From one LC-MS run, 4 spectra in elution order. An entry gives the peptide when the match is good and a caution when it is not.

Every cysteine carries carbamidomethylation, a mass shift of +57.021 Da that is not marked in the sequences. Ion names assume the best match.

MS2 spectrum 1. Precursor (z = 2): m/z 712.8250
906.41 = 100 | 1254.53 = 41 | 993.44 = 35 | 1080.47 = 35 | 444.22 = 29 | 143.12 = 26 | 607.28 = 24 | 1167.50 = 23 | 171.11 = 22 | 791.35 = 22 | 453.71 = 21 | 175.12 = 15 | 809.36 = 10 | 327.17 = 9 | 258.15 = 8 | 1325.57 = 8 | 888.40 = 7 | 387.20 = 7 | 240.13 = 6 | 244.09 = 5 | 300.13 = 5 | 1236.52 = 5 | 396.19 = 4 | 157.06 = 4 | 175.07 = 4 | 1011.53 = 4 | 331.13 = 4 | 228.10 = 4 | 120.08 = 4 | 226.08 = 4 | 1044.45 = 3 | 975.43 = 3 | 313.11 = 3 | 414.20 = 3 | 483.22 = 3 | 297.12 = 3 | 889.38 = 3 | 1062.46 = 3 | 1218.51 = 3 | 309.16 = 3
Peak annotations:
  143.12 a2
  157.06 int. SS-H2O
  171.11 b2
  175.07 int. SS
  175.12 y1
  240.13 b3-H2O
  258.15 b3
  300.13 int. PW[Oxidation]
  327.17 b4-H2O
  387.20 y3
  414.20 b5-H2O
  444.22 y4
  453.71 y7++
  607.28 y5
  791.35 y6-H2O
  809.36 y6
  888.40 y7-H2O
  889.38 y7-NH3
  906.41 y7
  975.43 y8-H2O
  993.44 y8
  1062.46 y9-H2O
  1080.47 y9
  1167.50 y10
  1236.52 y11-H2O
  1254.53 y11
  1325.57 y12
Top hit: VASSSSPW[Oxidation]YGPDR
Match confidence: medium, 75%

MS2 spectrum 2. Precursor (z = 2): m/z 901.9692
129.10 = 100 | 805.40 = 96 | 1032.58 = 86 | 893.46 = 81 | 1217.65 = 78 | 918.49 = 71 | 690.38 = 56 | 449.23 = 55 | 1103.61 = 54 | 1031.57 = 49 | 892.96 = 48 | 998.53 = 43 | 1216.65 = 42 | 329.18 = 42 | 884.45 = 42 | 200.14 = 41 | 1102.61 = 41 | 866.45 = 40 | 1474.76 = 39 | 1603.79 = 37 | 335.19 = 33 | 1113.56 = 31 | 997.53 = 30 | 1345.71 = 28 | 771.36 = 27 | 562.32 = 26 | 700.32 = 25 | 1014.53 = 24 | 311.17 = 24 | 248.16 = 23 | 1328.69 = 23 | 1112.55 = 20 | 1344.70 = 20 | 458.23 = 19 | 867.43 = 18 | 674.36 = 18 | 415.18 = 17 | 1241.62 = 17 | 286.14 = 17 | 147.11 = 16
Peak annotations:
  129.10 y1-H2O
  147.11 y1
  200.14 b2
  248.16 y2
  311.17 b3-H2O
  329.18 b3
  335.19 y3
  449.23 y4
  562.32 y5
  690.38 y6
  700.32 b6
  771.36 b7
  805.40 y7
  884.45 b8
  918.49 y8
  997.53 b9
  998.53 b9 13C
  1031.57 y9
  1032.58 y9 13C
  1102.61 y10
  1103.61 y10 13C
  1112.55 b10
  1113.56 b10 13C
  1216.65 y11
  1217.65 y11 13C
  1344.70 y12
  1345.71 y12 13C
Top hit: AKEEQNALIDQLNSTK isolated at M+1
Match confidence: high, 99%
Bonds covered: 14 of 15

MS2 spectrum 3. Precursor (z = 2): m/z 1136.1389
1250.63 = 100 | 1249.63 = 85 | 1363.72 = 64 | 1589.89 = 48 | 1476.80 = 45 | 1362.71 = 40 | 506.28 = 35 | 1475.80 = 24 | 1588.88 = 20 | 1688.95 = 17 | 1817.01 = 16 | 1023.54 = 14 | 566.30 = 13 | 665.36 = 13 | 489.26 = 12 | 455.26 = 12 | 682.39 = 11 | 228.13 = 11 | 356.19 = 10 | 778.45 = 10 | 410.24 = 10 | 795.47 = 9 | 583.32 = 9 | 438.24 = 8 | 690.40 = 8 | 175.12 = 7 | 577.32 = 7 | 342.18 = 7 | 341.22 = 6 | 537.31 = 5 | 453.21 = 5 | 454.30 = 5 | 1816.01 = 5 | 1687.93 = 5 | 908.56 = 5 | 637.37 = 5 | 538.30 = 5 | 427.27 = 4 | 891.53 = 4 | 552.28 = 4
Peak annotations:
  175.12 y1
  228.13 int. LN
  341.22 int. GAVL
  342.18 int. NVGA
  356.19 b4
  427.27 a5
  438.24 b5-NH3
  455.26 b5
  489.26 y4-NH3
  506.28 y4
  566.30 b7-NH3
  577.32 y5
  583.32 b7
  665.36 b8-NH3
  682.39 b8
  690.40 y6
  778.45 b9-NH3
  795.47 b9
  891.53 b10-NH3
  908.56 b10
  1023.54 y9
  1249.63 y11
  1250.63 y11 13C
  1362.71 y12
  1363.72 y12 13C
  1475.80 y13
  1476.80 y13 13C
  1588.88 y14
  1589.89 y14 13C
  1816.01 y17
  1817.01 y17 13C
Top hit: GALNVGAVLILPEGFELAPPHR isolated at M+1
Match confidence: high, 99%
Bonds covered: 12 of 21

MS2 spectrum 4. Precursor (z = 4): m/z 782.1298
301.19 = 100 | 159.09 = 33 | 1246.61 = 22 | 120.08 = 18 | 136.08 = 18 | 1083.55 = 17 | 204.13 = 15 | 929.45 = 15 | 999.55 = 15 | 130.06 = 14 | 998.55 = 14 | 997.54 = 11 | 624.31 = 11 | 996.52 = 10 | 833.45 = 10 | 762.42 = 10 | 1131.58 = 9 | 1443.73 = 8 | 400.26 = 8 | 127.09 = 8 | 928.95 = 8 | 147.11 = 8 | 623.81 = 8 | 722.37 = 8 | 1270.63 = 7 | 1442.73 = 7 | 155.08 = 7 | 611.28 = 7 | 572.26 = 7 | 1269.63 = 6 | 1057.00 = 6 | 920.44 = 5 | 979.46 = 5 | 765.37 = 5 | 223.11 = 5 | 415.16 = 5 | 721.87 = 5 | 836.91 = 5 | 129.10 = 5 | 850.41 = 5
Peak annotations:
  120.08 immonium F
  127.09 a2
  129.10 y1-H2O
  136.08 immonium Y
  147.11 y1
  155.08 b2
  159.09 immonium W
  204.13 y2
  301.19 y3
  400.26 y4
  415.16 int. NN[Deamidated]NA
  611.28 int. PVNN[Deamidated]NA
  623.81 b12++
  624.31 b12++ 13C
  721.87 b14++
  722.37 b14++ 13C
  762.42 y7
  833.45 y8
  920.44 b18-NH3++
  928.95 b18++
  929.45 b9-H2O
  996.52 y9
  1083.55 y10
  1131.58 b11
  1246.61 b12
  1269.63 y11
  1270.63 y11 13C
  1442.73 b14
  1443.73 b14 13C
Top hit: GPLENLADHLADPVNN[Deamidated]NAWSYATNFVPGK
Match confidence: very low, 35%
Next best: GPLENLADHLADPVN[Deamidated]NNAWSYATNFVPGK - very low, 25%; GPLENLADHLADPVNNN[Deamidated]AWSYATNFVPGK - very low, 25%
Same sequence; the site is what is uncertain.

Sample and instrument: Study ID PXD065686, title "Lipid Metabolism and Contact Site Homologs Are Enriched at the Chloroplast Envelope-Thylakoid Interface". The sample comes from Lathyrus oleraceus. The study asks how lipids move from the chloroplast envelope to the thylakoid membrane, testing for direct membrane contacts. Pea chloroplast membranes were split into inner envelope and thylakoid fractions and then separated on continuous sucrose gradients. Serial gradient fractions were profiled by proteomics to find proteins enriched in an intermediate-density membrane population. Sample details: material: chloroplast membrane fraction; extract: sucrose gradient membrane fraction, in-gel tryptic digest. For digestion, trypsin was used. Mass spectrometer: Orbitrap Eclipse.